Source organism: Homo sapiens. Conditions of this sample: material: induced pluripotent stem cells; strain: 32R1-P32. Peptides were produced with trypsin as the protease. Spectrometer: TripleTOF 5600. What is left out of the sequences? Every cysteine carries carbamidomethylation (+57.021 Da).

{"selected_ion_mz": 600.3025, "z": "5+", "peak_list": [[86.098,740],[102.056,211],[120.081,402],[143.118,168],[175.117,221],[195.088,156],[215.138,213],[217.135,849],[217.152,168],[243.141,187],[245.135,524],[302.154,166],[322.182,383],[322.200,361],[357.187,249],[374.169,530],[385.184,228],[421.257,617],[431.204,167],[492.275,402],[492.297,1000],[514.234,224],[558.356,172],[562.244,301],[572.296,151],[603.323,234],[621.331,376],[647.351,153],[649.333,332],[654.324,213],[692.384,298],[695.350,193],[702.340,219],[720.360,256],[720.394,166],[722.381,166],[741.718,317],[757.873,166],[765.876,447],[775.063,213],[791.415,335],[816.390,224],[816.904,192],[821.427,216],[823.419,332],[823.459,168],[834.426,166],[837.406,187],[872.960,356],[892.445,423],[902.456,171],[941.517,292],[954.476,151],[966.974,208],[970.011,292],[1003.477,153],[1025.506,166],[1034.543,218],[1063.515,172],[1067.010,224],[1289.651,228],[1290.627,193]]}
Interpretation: MLEMGITGPEGHVLSRPEELEAEAVFR
ID confidence: confident
Calculated mass: 2996.4736 Da
Precursor error: +0.8 ppm
Share of listed intensity explained: 55%
Source protein: Dihydropyrimidinase-related protein 3 (DPYSL3, Q14195)
Protein positions: 212-238
Peak labels: y4 at 492.297; a2 at 217.135; Imm-L/I at 86.098; y3 at 421.257; b3 at 374.169; b2 at 245.135; Imm-F at 120.081; y2 at 322.182; y5 at 621.331; y15++ at 872.960; y14++ at 823.419; b5 at 562.244; y6 at 692.384; y16++ at 941.517; y17++ at 970.011; y5-H2O at 603.323; y11 at 1289.651; y1 at 175.117; y18++ at 1034.543; y7 at 821.427; y21+++ at 775.063; Imm-E at 102.056; y18-H2O++ at 1025.506; internal MGI at 302.154; y19+++ at 722.381; y13-H2O++ at 757.873; internal GH at 195.088